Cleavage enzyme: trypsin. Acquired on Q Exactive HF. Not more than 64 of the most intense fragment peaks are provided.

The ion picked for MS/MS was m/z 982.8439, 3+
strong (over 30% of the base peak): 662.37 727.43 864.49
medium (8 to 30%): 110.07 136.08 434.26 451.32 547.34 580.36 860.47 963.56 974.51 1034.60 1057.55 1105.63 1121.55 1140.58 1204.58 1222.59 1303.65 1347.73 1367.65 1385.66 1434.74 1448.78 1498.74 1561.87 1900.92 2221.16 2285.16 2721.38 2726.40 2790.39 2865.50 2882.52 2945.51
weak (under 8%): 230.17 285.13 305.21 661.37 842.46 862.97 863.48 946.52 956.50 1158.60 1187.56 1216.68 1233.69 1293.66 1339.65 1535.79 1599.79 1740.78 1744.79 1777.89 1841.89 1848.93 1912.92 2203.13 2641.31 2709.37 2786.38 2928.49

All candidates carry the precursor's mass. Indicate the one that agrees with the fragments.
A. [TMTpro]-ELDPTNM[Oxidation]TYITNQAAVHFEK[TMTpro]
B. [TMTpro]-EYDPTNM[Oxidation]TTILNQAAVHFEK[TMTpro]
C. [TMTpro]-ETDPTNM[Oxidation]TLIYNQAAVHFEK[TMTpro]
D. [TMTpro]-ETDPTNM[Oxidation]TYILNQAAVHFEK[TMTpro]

The peptide is [TMTpro]-ELDPTNM[Oxidation]TYITNQAAVHFEK[TMTpro] (A).

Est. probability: 0.99
Ions assigned:
imm H 110.07
imm Y 136.08
int. HF 285.13
intact tag 305.21
b1 434.26
y1 451.32
b2 547.34
y2 580.36
b3 662.37
y3 727.43
b5-18 842.46
b5 860.47
y12^2 862.97
y4 864.49
a6 946.52
b6-18 956.50
y5 963.56
b6 974.51
y6 1034.60
b7-64 1057.55
y7 1105.63
b7 1121.55
b8-64 1158.60
b8-18 1204.58
b8 1222.59
y8 1233.69
y9 1347.73
b9-18 1367.65
b9 1385.66
b10-64 1434.74
y10 1448.78
b10 1498.74
b11-64 1535.79
y11 1561.87
b11 1599.79
b13-64 1777.89
b13 1841.89
b14-64 1848.93
b14 1912.92
y17-64 2221.16
y17 2285.16